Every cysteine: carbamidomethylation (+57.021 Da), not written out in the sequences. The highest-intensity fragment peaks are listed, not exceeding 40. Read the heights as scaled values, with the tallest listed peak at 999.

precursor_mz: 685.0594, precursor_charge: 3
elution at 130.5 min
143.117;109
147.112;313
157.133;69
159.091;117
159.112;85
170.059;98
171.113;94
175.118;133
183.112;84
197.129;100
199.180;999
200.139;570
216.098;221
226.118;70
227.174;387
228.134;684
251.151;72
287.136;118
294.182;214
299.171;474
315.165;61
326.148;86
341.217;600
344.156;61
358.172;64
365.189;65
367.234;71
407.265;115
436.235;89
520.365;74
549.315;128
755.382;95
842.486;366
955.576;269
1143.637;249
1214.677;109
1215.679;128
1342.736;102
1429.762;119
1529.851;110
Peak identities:
143.117  internal AV-CO
147.112  y1
171.113  internal AV
199.180  a2
200.139  internal IN-CO
216.098  internal SGA
227.174  b2
228.134  internal IN
251.151  internal HL
287.136  internal SGAA
294.182  y2
299.171  internal NIA
315.165  internal AVSG
341.217  b3
407.265  y3
842.486  y7
955.576  y8
1143.637  y10
1214.677  y11
1215.679  y11 iso1
1342.736  y13
1429.762  y14
Assignment: LINIAVSGAAGMIANHLLFK [confident]
Mods: none
Elemental formula: C94H157N25O24S
Theoretical neutral mass: 2052.1554 Da
Mass error: +0.5 ppm
Intensity explained: 80%
Bond coverage: 11 of 19
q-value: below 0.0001

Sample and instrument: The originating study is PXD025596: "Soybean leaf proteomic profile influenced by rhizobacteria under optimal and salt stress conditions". Sample source (organism): Glycine max. Soybean seeds were inoculated with the rhizobacteria Rhizobium sp. SL42, Hydrogenophaga sp. SL48, or both, with or without Bradyrhizobium japonicum, and grown under optimal or 150 mM NaCl conditions. Leaf proteomes were compared between inoculated and control plants to study growth promotion and salt stress responses. Experimental condition: material: leaf; setting: growth chamber, vermiculite; time: 28 days after planting. Protein digestion was performed with trypsin. Spectrometer: Q Exactive HF.